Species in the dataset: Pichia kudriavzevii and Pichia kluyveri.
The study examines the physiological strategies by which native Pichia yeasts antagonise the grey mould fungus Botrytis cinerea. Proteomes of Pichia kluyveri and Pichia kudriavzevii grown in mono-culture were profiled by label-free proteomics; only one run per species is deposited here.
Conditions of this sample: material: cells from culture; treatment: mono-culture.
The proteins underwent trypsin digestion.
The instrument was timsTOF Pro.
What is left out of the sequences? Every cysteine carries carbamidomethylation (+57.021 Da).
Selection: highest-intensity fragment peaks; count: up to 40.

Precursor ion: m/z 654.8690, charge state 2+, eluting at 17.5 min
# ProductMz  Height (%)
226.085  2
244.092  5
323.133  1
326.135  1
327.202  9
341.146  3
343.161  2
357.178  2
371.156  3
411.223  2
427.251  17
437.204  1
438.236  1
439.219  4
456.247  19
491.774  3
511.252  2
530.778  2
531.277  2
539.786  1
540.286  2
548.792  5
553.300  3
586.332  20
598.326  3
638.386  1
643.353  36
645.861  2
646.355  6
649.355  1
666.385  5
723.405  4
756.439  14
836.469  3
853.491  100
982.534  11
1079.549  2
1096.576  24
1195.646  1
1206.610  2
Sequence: LVNEPLGPSLNR [very strong]
Molecular formula: C57H97N17O18 | Monoisotopic mass: 1307.7197 Da | Matched intensity: 94% | Bond coverage: 7 of 11 | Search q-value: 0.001 | Measured neutral mass: 1307.723 Da | Specificity: one end was not made by the enzyme
Explained peaks:
226.085 internal NE-18
244.092 internal NE
327.202 b3
341.146 internal NEP
343.161 internal VNE
427.251 y8^2
438.236 b4-18
439.219 b4-17
456.247 b4
491.774 y9^2
539.786 y10-18^2
548.792 y10^2
553.300 b5
586.332 y5
598.326 y11^2
638.386 a6
643.353 y6
645.861 p-18^2
646.355 p-17^2
649.355 b6-17
666.385 b6
723.405 b7
756.439 y7
836.469 y8-17
853.491 y8
982.534 y9
1079.549 y10-17
1096.576 y10
1195.646 y11